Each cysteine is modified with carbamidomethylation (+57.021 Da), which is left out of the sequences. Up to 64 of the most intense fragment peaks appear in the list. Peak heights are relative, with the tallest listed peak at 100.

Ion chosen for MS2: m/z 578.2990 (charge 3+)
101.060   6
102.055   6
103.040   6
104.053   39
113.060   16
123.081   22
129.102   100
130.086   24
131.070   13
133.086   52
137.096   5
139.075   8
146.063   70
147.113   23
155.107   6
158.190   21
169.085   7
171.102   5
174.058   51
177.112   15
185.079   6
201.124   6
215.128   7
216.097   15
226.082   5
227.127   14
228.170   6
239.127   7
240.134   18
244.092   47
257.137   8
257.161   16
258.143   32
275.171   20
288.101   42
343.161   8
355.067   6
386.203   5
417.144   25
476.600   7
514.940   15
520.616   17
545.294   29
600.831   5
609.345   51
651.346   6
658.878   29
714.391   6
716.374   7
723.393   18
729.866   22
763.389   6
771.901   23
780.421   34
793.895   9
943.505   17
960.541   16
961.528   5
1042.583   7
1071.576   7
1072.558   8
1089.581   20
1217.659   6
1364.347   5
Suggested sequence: (+42.01)-MNEVKESLRSIEQK (99%)
PTMs: acetylation on the N-terminus
Mass error: -4.2 ppm
Explained intensity: 72%
From protein: Sperm acrosome-associated protein 9 (SPACA9, Q96E40)
Taxon: Homo sapiens
Stretches of unproven order: S7-E12
Peak labels: 102.055 = imm E | 104.053 = imm M | 129.102 = y1-H2O | 130.086 = y1-NH3 | 146.063 = a1 | 147.113 = y1 | 174.058 = b1 | 201.124 = int(SL) | 216.097 = int(NE-CO) | 226.082 = int(NE-H2O) | 228.170 = int(VK) | 244.092 = int(NE) | 257.161 = y2-H2O | 258.143 = y2-NH3 | 275.171 = y2 | 288.101 = b2 | 343.161 = int(NEV) | 386.203 = y3-H2O | 417.144 = b3 | 520.616 = y13+++ | 545.294 = y9++ | 600.831 = y10-NH3++ | 609.345 = y10++ | 658.878 = y11++ | 714.391 = y12-H2O++ | 723.393 = y12++ | 729.866 = b12++ | 771.901 = y13-NH3++ | 780.421 = y13++ | 793.895 = b13++ | 960.541 = y8 | 1071.576 = y9-H2O | 1072.558 = y9-NH3 | 1089.581 = y9

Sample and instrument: Species of origin: Homo sapiens. Sample conditions: material: ejaculated spermatozoa. Proteolysis: trypsin. Which fragmentation method? HCD.